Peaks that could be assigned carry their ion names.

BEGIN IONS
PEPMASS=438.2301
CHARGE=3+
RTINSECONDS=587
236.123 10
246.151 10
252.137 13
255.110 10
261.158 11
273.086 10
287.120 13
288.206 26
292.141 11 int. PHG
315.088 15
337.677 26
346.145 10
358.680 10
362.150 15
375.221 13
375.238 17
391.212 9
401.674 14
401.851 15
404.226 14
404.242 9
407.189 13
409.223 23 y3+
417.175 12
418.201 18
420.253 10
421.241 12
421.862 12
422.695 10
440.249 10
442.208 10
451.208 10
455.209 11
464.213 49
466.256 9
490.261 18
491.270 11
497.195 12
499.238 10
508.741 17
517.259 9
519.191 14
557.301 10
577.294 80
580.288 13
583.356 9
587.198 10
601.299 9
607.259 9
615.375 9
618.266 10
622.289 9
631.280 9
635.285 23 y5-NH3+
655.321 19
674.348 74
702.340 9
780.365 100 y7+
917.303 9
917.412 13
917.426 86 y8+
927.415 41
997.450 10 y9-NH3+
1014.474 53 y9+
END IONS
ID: IGKPHGAQDYAR
Confidence in the match: 90%
PTMs: none
Formula: C57H89N19O17
Intensity explained: 26%
Bond coverage: 4 of 11
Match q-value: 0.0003
Taxon: Brucella abortus
Neutral mass: 1311.668 Da
Stretches of unproven order: I1-K3, G6-D9, Y10-R12

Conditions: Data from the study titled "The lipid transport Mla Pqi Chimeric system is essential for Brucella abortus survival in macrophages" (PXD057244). Sample organism: Brucella abortus. The sample: material: cell lysate; extract: Strep-tag affinity pull-down of MpcA (MagStrep XT beads). Protease used: trypsin. Spectrometer: timsTOF Pro.